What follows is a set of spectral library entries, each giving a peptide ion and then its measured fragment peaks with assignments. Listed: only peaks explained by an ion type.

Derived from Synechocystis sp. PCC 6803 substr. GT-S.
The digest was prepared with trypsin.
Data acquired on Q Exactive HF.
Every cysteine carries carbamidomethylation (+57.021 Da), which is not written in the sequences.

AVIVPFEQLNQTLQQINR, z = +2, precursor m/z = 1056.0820
171.112,17 b2
175.118,10 y1
284.197,95 b3
289.162,13 y2
355.270,9 a4
383.264,13 b4
658.364,13 y5
856.446,12 y14-NH3++
864.953,40 y14++
872.496,11 y7
914.491,13 y15++
1114.601,18 y9
1227.674,9 y10
1355.740,15 y11
1728.902,100 y14
How sure: very strong